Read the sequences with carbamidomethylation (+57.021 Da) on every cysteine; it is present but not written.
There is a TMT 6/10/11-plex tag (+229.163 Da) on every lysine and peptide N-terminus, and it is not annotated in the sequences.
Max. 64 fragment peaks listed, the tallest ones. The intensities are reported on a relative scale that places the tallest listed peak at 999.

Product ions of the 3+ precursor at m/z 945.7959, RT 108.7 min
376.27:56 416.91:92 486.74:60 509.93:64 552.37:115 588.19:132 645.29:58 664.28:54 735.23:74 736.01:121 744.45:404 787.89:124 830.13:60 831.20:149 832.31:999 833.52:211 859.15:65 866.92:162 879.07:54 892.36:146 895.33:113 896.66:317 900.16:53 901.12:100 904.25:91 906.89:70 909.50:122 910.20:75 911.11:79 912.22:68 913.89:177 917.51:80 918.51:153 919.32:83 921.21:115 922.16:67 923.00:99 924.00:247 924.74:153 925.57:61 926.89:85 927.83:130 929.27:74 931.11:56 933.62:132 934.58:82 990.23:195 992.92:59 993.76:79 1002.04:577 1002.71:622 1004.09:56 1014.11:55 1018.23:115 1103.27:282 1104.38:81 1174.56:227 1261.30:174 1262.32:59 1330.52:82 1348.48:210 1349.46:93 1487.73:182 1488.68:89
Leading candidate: SPSECSLIASSPEENWPACQK
Posterior probability: 99%
PTMs: only the fixed ones
Matched intensity: 49%
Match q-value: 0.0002
Protein: Kinase D-interacting substrate of 220 kDa (KIDINS220, Q9ULH0)
Observed mass: 2834.366 Da
Residues the ladder does not order: S1-L7, P12-N15, C19-Q20
What each peak is:
376.27,y1+
509.93,y6++
664.28,y3+
735.23,y4+
744.45,y10++
787.89,y11++ or b13++
831.20,y12++
832.31,y5+
859.15,b6-H2O+
866.92,y13++
900.16,b15-H2O++
909.50,b15++
990.23,b7+
1002.71,b16++
1018.23,y6+
1103.27,b8+ or y17++
1174.56,b9+
1261.30,y8+ or b10+
1330.52,b11-H2O+
1348.48,b11+
1349.46,b11+ iso1
1487.73,y10+
1488.68,y10+ iso1

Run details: Taxon: Homo sapiens. Conditions of this sample: run type: fraction series; material: hiPSC-derived pancreatic endocrine cells and adult pancreatic islets (mixed in TMT pool); extract: basic pH reversed-phase peptide fraction. The proteins were cleaved with trypsin. Tandem mass spectra were obtained on Orbitrap Fusion by means of CID fragmentation. Low-resolution MS/MS; allow 0.5 m/z on fragment masses.